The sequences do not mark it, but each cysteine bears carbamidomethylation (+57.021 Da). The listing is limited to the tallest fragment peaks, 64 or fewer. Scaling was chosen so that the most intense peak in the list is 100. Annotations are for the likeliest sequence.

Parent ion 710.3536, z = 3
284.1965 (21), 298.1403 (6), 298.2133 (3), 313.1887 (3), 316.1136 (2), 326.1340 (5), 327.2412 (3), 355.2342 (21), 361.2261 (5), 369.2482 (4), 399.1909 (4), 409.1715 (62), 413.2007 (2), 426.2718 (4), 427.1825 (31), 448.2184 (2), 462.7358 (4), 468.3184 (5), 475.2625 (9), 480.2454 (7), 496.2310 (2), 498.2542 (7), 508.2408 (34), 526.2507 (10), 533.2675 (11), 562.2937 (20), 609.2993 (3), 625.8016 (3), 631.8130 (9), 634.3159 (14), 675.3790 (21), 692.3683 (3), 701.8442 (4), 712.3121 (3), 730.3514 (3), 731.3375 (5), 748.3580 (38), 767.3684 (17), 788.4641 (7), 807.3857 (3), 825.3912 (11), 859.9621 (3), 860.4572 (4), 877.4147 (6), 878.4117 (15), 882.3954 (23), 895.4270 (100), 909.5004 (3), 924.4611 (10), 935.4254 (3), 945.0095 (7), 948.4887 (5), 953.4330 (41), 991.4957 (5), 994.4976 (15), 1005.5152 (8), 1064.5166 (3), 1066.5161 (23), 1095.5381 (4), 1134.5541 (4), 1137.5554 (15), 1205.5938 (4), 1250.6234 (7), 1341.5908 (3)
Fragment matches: y(5) 475.2625, y(6) 562.2937, y(7) 675.3790, y(8) 788.4641, y(9) 948.4887, y(10) 1005.5152, y(11) 1134.5541, y(12) 1205.5938, b(5) 496.2310, b(7) 712.3121, b(8) 825.3912, b(8)++ 413.2007, b(9) 924.4611, b(9)++ 462.7358, b(10)++ 498.2542, b(13) 1341.5908, b(8)-H2O 807.3857
Leading candidate: VGHAMDTLVAEGCIISGGSVR - almost certain, 99%
Modifications: only the fixed ones | Molecular formula: C88H149N27O30S2 | Calculated monoisotopic mass: 2128.0405 Da | Precursor mass error: -0.7 ppm | Share of listed intensity explained: 17% | Cleavages seen: 11 of 20 | Species: Myxococcus xanthus | Measured neutral mass: 2128.039 Da | Order not shown by the fragments: V1-M5, D6-T7, G17-R21
Further peaks fit a co-eluting peptide: AVLALADGTTFEGR (2+), giving b(3) 284.1965, b(4) 355.2342, b(5) 468.3184, y(5) 609.2993, y(7) 767.3684, y(8) 882.3954, y(9) 953.4330, y(10) 1066.5161, y(11) 1137.5554

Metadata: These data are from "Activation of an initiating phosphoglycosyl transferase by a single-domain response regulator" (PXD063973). Organism(s): Myxococcus xanthus DK 1622. Cells grown exponentially in 1% CTT broth; whole-cell SLS lysis, trypsin digest and DIA, or biotin labelling, streptavidin pull-down and on-bead digest with DDA; nanoLC C18, Orbitrap Exploris 480, HCD. Sample conditions: strain: DK1622 background; material: cells. The peptides result from digestion with trypsin. MS2 spectra: HCD, acquired on Orbitrap Exploris 480.